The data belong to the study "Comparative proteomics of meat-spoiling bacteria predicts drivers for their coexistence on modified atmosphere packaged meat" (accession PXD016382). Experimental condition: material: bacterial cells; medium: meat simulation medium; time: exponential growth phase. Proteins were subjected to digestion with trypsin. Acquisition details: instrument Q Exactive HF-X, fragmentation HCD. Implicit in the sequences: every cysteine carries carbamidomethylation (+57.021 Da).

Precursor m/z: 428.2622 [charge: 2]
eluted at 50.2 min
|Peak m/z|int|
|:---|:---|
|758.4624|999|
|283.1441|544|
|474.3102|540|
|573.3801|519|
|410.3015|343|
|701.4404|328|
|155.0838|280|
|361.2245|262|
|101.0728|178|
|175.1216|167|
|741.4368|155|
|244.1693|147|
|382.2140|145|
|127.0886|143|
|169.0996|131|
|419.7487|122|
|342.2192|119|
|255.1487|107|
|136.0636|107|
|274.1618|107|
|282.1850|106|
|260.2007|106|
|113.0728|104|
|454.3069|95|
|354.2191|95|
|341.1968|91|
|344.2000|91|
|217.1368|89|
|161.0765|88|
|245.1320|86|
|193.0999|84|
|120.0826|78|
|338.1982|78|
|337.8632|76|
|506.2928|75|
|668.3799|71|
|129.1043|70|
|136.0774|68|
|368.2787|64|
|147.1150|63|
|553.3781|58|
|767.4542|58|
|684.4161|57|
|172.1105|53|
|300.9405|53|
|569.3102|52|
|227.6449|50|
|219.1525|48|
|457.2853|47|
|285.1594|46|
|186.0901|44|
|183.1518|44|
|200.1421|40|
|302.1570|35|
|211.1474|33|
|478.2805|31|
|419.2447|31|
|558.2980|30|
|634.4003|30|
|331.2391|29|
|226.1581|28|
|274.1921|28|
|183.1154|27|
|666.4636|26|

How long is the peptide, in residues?
8 residues.

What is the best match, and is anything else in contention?
PGQVISVR (confident)

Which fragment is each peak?
- 101.0728: Q immonium
- 127.0886: a2
- 155.0838: b2
- 175.1216: y1
- 186.0901: int(GQ)
- 255.1487: a3
- 274.1921: y2
- 283.1441: b3
- 285.1594: int(GQV)
- 342.2192: y6-H2O^2
- 344.2000: y3-NH3
- 354.2191: a4
- 361.2245: y3
- 382.2140: b4
- 419.7487: prec-NH3^2
- 457.2853: y4-NH3
- 474.3102: y4
- 573.3801: y5
- 684.4161: y6-NH3
- 701.4404: y6
- 741.4368: y7-NH3
- 758.4624: y7

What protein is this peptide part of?
Small ribosomal subunit protein uS4 (rpsD, A0AB35G0T1, Leuconostoc gelidum), residues 136 to 143 (other genes whose proteins hold it: 1).

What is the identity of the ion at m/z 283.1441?
At m/z 283.1441 the ion is b3, which denotes the first 3 residues (PGQ), charge 1+.